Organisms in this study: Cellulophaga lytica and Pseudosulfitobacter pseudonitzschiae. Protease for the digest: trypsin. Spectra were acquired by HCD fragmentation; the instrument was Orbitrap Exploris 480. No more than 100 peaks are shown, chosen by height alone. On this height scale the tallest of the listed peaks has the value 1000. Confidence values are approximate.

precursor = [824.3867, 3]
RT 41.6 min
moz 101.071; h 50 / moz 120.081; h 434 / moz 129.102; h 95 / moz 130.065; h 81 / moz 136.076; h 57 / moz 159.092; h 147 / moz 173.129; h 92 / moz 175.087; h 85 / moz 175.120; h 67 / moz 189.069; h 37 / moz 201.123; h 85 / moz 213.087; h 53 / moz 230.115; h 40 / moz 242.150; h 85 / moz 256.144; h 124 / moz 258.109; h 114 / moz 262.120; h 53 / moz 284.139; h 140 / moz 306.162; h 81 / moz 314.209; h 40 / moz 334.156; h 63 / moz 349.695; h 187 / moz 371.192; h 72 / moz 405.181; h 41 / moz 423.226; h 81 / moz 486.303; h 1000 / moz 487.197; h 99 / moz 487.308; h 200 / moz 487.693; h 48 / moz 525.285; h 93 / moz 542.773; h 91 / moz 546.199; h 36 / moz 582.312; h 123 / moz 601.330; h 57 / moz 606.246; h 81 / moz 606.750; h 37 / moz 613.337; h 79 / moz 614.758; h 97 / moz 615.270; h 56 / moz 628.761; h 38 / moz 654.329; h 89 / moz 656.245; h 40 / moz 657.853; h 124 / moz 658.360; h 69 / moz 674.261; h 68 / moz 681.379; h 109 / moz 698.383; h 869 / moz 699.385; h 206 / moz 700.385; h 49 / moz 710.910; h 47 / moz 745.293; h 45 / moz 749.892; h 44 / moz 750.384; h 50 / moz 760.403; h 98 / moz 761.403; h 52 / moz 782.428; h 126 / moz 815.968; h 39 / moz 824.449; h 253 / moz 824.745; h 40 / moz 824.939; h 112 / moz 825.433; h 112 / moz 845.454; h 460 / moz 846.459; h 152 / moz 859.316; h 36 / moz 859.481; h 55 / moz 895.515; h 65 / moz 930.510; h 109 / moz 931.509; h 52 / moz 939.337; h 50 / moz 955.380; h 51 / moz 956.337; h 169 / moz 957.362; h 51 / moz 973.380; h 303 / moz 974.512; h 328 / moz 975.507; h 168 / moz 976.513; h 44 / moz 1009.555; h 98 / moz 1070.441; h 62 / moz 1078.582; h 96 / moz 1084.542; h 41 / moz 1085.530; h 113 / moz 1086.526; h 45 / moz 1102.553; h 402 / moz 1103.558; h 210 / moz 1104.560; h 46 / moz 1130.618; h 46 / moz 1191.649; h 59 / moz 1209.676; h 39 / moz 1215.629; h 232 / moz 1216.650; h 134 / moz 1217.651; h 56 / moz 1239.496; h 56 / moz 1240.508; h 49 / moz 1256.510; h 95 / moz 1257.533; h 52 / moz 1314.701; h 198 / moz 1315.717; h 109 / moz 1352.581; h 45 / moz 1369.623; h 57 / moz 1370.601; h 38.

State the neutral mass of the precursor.
2470.138 Da, found by subtracting 1.00728 from the m/z and multiplying the difference by 3.

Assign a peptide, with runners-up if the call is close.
{"GMGDGQQANNPWLQEFPDPITR": "99%"}

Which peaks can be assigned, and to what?
486.303: y4 | 698.383: y6 | 845.454: y7 | 120.081: imm(F) | 1102.553: y9 | 973.380: b10 | 1215.629: y10 | 1103.558: y9 isotope | 699.385: y6 isotope | 487.308: y4 isotope | 349.695: y6++ | 846.459: y7 isotope | 159.092: imm(W) | 284.139: PW internal | 256.144: PW-CO internal | 258.109: QE internal | 1085.530: y9-NH3 | 1256.510: b12 | 525.285: PWLQ internal | 542.773: y9-H2O++ | 654.329: PWLQE internal | 242.150: LQ internal | 423.226: y7++ | 371.192: LQE internal | 674.261: b7 | 175.120: y1 | 1070.441: b11 | 601.330: y5 | 1239.496: b12-NH3 | 213.087: PD internal | 101.071: imm(Q) | 700.385: y6 2nd isotope | 1240.508: b12-NH3 isotope | 1104.560: y9 2nd isotope | 745.293: b8 | 1352.581: b13-NH3 | 1086.526: y9-NH3 isotope | 749.892: y12++ | 1084.542: y9-H2O | 230.115: QE-CO internal | 656.245: b7-H2O | 189.069: b2 | 546.199: b6

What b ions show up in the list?
b2, b6, b7, b8, b10, b11 and b12.

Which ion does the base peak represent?
m/z: 486.303 | Ion: y4 | Description: the last 4 residues (PITR), charge 1+

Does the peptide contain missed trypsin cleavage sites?
No site was missed.